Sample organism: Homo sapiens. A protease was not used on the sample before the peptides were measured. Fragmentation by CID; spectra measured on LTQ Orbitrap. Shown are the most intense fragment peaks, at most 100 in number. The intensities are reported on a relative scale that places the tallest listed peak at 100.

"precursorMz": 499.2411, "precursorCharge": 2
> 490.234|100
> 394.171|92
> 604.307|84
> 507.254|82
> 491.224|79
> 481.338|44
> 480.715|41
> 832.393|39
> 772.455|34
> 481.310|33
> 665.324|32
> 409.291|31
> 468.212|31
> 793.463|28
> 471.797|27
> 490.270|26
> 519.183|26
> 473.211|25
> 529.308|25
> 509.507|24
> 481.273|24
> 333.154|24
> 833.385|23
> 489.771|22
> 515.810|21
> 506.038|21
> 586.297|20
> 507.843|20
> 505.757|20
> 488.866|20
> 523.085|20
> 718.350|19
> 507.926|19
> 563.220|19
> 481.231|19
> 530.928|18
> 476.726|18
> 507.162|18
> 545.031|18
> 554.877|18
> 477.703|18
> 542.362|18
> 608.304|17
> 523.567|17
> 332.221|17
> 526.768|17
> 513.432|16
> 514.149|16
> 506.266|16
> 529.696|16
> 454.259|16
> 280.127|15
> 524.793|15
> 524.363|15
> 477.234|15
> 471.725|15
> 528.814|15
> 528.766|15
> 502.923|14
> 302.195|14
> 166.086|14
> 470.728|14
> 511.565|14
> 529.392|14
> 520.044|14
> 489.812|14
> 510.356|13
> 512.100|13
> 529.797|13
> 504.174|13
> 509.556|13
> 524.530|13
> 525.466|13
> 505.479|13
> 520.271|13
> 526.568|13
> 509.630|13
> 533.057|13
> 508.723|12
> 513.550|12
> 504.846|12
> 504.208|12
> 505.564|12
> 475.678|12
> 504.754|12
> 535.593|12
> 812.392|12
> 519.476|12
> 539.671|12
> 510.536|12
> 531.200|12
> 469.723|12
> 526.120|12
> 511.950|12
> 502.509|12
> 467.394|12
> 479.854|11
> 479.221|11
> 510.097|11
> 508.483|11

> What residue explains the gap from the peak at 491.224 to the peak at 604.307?
A difference of 113.083 is observed; it matches leucine or isoleucine (L/I), residue mass 113.084.

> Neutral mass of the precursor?
996.468 Da, calculated as (m/z − 1.00728) × 2.

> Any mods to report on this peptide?
No, none to report.

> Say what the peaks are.
166.086,y1
280.127,y2
394.171,y3
507.254,y4
608.304,y5
665.324,y6
812.392,y7
333.154,b3
491.224,b5
604.307,b6
718.350,b7
832.393,b8
473.211,b5-H2O
586.297,b6-H2O
490.234,precursor-H2O++

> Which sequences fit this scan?
GQFGTINNF (prob. 99%)

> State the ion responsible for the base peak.
The ion precursor-H2O++ gives the peak at m/z 490.234; it corresponds to the whole peptide after loss of water.

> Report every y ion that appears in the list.
y1, y2, y3, y4, y5, y6 and y7.

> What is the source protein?
Beclin-1 (BECN1, Q14457), residues 280 to 288.

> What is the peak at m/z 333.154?
The peak at m/z 333.154 comes from b3, that is, the first 3 residues (GQF), charge 1+.